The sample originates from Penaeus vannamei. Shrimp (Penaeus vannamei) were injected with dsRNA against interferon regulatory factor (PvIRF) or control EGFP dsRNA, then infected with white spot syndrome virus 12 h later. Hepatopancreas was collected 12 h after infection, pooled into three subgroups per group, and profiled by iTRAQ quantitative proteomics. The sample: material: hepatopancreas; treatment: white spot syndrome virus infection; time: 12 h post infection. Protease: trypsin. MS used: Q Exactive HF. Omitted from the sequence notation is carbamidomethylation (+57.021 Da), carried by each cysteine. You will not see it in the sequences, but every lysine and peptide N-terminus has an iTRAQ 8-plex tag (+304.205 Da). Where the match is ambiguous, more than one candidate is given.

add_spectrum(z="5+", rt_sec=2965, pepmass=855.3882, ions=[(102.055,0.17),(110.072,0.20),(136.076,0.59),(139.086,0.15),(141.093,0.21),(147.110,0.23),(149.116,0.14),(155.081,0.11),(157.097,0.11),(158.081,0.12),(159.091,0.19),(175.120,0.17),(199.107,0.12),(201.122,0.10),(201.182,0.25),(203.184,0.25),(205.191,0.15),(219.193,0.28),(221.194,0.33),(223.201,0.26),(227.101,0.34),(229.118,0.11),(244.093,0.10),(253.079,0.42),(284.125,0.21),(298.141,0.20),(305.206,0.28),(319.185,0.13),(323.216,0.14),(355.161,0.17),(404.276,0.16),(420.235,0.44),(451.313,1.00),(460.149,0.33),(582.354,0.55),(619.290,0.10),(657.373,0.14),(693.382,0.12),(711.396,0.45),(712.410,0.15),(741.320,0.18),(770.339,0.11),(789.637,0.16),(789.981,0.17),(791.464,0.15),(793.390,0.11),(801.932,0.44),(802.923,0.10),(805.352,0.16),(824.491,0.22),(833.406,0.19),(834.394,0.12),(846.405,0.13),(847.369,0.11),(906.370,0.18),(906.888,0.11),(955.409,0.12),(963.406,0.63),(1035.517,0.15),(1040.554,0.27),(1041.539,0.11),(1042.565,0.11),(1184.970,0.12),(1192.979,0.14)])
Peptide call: N(deam)WGHHWNEN(deam)GASDNPCSDIYAGPEAFSEIEMK (85%); alternatively none of these (15%)
PTMs: deamidation on N1 and deamidation on N9
Chemical formula: C172[13C]14H266N48[15N]2O62S2
Mass error: -0.1 ppm
Backbone bonds with an ion: 12 of 31
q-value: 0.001
Precursor neutral mass: 4271.905 Da
Order taken from the database: W2-N7, E8-N9, G10-A11, S12-D13, P15-D18, I19-F26, S27-E28
Identified fragments: 102.055 -> imm(E); 110.072 -> imm(H); 136.076 -> imm(Y); 159.091 -> imm(W); 244.093 -> int(N(deam)GA); 284.125 -> int(GPE); 355.161 -> int(AGPE); 420.235 -> b1; 451.313 -> y1; 460.149 -> int(PCSD); 582.354 -> y2; 619.290 -> b7^2; 693.382 -> y3-H2O; 711.396 -> y3; 741.320 -> b9^2; 805.352 -> b11^2; 824.491 -> y4; 906.370 -> b13^2; 963.406 -> b14^2; 1040.554 -> y6; 1192.979 -> b18^2